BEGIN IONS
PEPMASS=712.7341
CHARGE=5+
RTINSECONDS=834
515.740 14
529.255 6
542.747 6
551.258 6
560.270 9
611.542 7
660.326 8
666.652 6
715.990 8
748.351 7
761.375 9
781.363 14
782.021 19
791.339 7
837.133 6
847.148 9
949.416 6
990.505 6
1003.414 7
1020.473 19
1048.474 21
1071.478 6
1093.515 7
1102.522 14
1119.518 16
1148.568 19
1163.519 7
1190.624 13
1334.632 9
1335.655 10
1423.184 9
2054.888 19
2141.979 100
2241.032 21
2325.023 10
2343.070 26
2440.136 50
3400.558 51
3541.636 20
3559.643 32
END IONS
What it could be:
- GTGENYRGNVAVTVSGHTC[Carbamidomethyl]QHWSAQTPHTHNR (0.90)
Mods: carbamidomethylation on C19
Monoisotopic mass: 3558.6308 Da
Explained intensity: 51%
Cleavages seen: 11 of 31
Protein's organism: Homo sapiens
Peak assignments:
m/z 515.740: b10-H2O 2+
m/z 551.258: b11-H2O 2+
m/z 560.270: b11 2+
m/z 660.326: b13 2+
m/z 761.375: y6
m/z 781.363: y20 3+
m/z 949.416: b9
m/z 990.505: y8
m/z 1048.474: b10
m/z 1071.478: y18 2+
m/z 1119.518: b11
m/z 1148.568: y10
m/z 1334.632: y11
m/z 2054.888: y17
m/z 2141.979: y18
m/z 2241.032: y19
m/z 2325.023: y20-NH3
m/z 3559.643: prec

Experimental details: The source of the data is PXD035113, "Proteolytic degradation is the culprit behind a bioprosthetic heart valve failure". Sample source (organism): Homo sapiens. Leaflet tissue homogenised in T-PER with protease inhibitors, acetone precipitation, urea, DTT/iodoacetamide, trypsin digestion, C18 ZipTip desalting; nanoUHPLC C18 (Bruker Fifteen column), timsTOF Pro DDA-PASEF, positive mode. Peptides were produced with trypsin as the protease.